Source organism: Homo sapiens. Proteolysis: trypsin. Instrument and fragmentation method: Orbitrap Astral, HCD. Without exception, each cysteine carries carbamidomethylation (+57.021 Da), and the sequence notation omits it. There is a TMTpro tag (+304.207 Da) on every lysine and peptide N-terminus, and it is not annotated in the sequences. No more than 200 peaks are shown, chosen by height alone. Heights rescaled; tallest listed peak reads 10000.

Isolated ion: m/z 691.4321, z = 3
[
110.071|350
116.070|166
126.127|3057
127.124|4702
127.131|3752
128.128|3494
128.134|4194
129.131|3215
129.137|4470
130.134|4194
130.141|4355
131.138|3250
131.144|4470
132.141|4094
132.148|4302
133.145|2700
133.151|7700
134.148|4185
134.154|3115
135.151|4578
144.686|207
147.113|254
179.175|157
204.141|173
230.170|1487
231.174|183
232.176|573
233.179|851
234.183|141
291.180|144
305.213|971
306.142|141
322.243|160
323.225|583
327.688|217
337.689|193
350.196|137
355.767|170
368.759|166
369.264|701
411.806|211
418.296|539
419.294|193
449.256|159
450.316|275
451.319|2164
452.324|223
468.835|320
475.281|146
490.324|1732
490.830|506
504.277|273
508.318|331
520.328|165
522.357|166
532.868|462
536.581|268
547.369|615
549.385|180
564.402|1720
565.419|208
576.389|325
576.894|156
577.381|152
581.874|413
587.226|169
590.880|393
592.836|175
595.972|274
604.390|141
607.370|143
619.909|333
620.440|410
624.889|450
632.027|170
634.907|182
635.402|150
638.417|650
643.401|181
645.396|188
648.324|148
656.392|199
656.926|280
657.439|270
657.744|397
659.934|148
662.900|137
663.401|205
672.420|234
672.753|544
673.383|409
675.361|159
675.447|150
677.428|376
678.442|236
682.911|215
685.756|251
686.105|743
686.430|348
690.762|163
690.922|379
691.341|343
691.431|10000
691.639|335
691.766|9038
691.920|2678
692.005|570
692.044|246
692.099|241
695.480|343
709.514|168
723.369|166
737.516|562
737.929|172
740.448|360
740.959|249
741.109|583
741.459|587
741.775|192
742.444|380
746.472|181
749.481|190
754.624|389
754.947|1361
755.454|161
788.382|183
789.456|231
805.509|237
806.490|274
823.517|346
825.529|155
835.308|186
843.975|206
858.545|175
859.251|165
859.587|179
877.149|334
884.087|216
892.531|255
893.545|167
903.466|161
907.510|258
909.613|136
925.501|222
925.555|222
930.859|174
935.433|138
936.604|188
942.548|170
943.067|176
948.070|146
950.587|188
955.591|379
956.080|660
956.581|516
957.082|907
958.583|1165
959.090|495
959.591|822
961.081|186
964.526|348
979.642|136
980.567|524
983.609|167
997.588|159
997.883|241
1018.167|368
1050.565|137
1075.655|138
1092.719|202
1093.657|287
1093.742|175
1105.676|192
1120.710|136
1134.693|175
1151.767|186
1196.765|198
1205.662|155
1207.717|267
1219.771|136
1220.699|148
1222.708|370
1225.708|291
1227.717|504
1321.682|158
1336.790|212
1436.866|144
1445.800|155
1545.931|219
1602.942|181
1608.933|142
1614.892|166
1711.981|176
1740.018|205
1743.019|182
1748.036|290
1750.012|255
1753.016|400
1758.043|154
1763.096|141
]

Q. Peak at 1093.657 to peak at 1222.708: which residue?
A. Spacing 129.051 -> glutamate (E), residue mass 129.043.

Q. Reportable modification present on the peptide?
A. No, none to report.

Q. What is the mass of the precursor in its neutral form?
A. The expression (m/z − 1.00728) × 3 evaluates to 2071.274 Da.

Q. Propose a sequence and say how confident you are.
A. KLELSSNQIK (confidence 99%)

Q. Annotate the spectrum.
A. 126.127 reporter | 127.124 reporter | 127.131 reporter | 128.128 reporter | 128.134 reporter | 129.131 reporter | 129.137 reporter | 130.134 reporter | 130.141 reporter | 131.138 reporter | 131.144 reporter | 132.141 reporter | 132.148 reporter | 133.145 reporter | 133.151 reporter | 134.148 reporter | 134.154 reporter | 135.151 reporter | 305.213 tag ion | 369.264 b1^2 | 451.319 y1 | 452.324 y1 isotope | 490.324 b3^2 | 490.830 b3^2 isotope | 547.369 y2-NH3 | 564.402 y2 | 581.874 b5-NH3^2 | 624.889 b6-H2O^2 | 685.756 prec-NH3^3 | 691.431 prec^3 | 691.766 prec^3 isotope | 709.514 a1 | 737.516 b1 | 754.947 b8^2 | 755.454 b8^2 isotope | 893.545 y5 | 979.642 b3 | 980.567 y6 | 1075.655 y7-H2O | 1092.719 b4 | 1093.657 y7 | 1205.662 y8-NH3 | 1222.708 y8